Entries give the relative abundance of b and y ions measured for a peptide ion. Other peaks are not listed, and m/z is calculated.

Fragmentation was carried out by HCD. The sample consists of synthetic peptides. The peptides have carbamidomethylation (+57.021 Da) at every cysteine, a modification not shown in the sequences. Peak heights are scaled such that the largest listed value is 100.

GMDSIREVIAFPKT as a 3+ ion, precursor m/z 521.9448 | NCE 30
m/z 120.066 I 16 <y1+>
m/z 248.160 I 14 <y2+>
m/z 330.660 I 4 <b6++>
m/z 338.705 I 6 <y6++>
m/z 345.213 I 100 <y3+>
m/z 391.128 I 10 <b4+>
m/z 395.182 I 29 <b7++>
m/z 444.716 I 18 <b8++>
m/z 492.282 I 28 <y4+>
m/z 501.258 I 16 <b9++>
m/z 504.212 I 2 <b5+>
m/z 530.811 I 12 <y9++>
m/z 536.776 I 6 <b10++>
m/z 563.319 I 45 <y5+>
m/z 587.353 I 28 <y10++>
m/z 660.313 I 4 <b6+>
m/z 676.403 I 29 <y6+>
m/z 789.356 I 23 <b7+>
m/z 888.424 I 44 <b8+>
m/z 1001.508 I 9 <b9+>
m/z 1072.546 I 12 <b10+>
m/z 1219.614 I 5 <b11+>

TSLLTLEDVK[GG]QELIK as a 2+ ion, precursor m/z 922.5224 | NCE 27
m/z 147.113 I 21 <y1+>
m/z 260.197 I 19 <y2+>
m/z 302.171 I 47 <b3+>
m/z 373.281 I 10 <y3+>
m/z 415.255 I 30 <b4+>
m/z 516.303 I 26 <b5+>
m/z 629.387 I 12 <b6+>
m/z 630.382 I 27 <y5+>
m/z 664.875 I 9 <y10++>
m/z 715.398 I 21 <y11++>
m/z 758.429 I 12 <b7+>
m/z 771.940 I 34 <y12++>
m/z 828.483 I 32 <y13++>
m/z 872.520 I 38 <y6+>
m/z 971.588 I 26 <y7+>
m/z 1086.615 I 69 <y8+>
m/z 1215.658 I 100 <y9+>
m/z 1328.742 I 71 <y10+>
m/z 1429.790 I 93 <y11+>
m/z 1542.874 I 11 <y12+>

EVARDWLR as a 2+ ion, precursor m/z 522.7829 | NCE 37
m/z 175.119 I 100 <y1+>
m/z 229.118 I 14 <b2+>
m/z 288.203 I 11 <y2+>
m/z 373.209 I 4 <y5++>
m/z 408.727 I 7 <y6++>
m/z 456.257 I 11 <b4+>
m/z 458.262 I 45 <y7++>
m/z 474.282 I 85 <y3+>
m/z 571.283 I 66 <b5+>
m/z 589.309 I 32 <y4+>
m/z 757.363 I 30 <b6+>
m/z 816.448 I 2 <y6+>
m/z 870.447 I 24 <b7+>